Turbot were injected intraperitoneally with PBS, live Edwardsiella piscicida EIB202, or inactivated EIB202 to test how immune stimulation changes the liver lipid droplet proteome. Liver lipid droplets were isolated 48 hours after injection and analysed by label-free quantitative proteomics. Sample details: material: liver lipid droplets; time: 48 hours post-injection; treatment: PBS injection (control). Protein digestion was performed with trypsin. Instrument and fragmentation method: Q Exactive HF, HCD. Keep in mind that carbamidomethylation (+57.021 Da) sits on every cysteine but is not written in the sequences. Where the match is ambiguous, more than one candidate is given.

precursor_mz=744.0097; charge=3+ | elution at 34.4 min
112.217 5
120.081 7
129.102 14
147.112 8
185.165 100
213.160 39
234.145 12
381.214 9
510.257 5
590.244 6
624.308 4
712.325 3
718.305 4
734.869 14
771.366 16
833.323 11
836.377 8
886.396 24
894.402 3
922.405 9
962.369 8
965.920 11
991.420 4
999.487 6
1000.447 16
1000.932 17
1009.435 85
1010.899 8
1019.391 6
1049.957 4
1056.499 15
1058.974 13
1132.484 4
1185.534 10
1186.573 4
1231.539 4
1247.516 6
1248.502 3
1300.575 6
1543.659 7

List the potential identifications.
IVSSGDKDQDEGLDFNEFSK (0.99)

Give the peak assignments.
185.17,a2
1009.44,y18++
213.16,b2
886.40,y7
1000.93,y18-NH3++
771.37,y6
1000.45,y18-H2O++
1056.50,y9
129.10,y1-H2O
1058.97,y19++
234.15,y2
965.92,y17++
1185.53,y10
381.21,y3
922.41,y16++
147.11,y1
836.38,y14++
1543.66,y13
120.08,imm F
999.49,y8
1300.58,y11
510.26,y4
1231.54,b12
1049.96,y19-H2O++
624.31,y5

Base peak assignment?
m/z 185.165 is due to a2, that is, the first 2 residues (IV), charge 1+, minus CO.

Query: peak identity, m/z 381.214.
It is y3 at m/z 381.214: the last 3 residues (FSK), charge 1+.

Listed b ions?
b2 and b12.

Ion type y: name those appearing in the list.
y1, y2, y3, y4, y5, y6, y7, y8, y9, y10, y11, y13, y14, y16, y17, y18 and y19.